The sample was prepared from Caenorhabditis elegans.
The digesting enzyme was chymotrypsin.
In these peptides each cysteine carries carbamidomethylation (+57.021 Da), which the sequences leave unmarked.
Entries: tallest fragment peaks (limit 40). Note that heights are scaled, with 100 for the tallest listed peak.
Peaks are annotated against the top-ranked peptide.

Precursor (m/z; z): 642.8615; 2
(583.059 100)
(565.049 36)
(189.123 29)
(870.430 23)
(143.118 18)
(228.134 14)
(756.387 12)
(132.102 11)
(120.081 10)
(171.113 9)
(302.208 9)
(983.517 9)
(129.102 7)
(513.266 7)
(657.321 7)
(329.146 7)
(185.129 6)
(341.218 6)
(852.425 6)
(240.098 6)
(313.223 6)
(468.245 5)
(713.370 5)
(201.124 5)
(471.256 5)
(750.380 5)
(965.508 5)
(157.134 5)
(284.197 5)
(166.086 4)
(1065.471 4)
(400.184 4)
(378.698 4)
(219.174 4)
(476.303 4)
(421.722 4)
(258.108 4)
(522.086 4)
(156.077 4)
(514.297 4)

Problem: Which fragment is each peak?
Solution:
y1: 132.102
y2: 189.123
y3: 302.208
b2: 185.129
b5: 513.266
b7: 657.321
b8: 756.387
b10: 870.430
b11: 983.517
y2-18: 171.113
y3-18: 284.197
b10-18: 852.425
b11-18: 965.508
a2: 157.134
internal GGL: 228.134
internal AEQ: 329.146
internal GGLI: 341.218
internal AEQA: 400.184

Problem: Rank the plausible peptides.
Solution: LAEQASGVGGLIGL
Confidence in the match: 0.99

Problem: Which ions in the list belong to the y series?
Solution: y1, y2 and y3.